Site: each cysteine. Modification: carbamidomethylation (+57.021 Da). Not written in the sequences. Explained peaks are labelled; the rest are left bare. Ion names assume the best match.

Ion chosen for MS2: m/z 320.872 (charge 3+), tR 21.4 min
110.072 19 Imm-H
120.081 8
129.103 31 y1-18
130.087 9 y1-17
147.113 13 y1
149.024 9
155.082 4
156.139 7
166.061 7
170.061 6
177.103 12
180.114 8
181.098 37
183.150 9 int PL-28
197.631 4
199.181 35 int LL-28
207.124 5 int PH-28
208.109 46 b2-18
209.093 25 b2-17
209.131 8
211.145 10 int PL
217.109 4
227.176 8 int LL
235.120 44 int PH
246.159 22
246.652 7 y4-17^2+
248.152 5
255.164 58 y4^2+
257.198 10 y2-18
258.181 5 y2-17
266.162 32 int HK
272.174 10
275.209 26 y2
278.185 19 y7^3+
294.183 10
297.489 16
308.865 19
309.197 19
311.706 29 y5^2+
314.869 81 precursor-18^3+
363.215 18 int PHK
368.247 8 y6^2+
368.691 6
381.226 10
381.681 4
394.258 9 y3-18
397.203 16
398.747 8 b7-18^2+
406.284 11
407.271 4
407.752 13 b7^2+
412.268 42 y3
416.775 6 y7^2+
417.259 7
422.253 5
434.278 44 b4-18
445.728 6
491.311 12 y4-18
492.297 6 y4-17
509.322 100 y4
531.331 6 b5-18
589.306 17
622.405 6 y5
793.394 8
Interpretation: QPLLPHKK
Probability: 0.99
Modified residues: none
Calculated monoisotopic mass: 959.5916 Da
Intensity explained: 72%
Bonds covered: 7 of 7

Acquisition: The sample material stems from Homo sapiens. Protease for the digest: trypsin. How were the ions fragmented? By HCD.